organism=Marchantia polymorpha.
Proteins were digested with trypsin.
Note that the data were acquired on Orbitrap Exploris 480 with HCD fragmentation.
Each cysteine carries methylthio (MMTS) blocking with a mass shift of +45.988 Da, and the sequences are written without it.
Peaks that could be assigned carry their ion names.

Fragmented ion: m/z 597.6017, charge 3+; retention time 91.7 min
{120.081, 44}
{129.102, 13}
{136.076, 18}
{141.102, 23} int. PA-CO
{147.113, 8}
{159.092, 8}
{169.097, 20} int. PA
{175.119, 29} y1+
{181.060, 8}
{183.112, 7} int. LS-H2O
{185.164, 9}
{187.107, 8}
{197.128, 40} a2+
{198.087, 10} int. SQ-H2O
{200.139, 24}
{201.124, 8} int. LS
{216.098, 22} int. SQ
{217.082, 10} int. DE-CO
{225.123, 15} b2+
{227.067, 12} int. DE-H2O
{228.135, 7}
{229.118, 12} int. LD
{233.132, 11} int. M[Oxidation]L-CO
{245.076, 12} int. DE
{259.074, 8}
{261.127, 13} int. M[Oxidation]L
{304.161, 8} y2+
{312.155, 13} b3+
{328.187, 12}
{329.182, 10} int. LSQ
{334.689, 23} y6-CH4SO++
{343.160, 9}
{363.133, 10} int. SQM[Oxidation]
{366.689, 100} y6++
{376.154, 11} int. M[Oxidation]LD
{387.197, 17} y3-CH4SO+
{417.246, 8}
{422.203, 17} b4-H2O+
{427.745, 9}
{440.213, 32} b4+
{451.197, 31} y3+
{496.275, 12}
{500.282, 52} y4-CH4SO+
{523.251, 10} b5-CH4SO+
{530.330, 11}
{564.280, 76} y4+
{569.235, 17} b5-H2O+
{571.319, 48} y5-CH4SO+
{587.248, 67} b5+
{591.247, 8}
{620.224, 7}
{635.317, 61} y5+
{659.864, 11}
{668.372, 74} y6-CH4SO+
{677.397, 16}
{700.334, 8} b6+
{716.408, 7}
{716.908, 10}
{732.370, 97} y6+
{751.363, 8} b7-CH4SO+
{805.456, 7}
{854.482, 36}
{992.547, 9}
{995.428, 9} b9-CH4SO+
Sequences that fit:
- [Gln->pyro-Glu]-QLSQM[Oxidation]LDEDPALM[Oxidation]ER (99%)
Formula: C73H119N19O29S2 | Theoretical neutral mass: 1789.7863 Da | Precursor error: -1.7 ppm | Matched intensity: 76% | Backbone bonds with an ion: 11 of 14 | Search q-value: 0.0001 | Stretches of unproven order: Q1-L2, D7-D9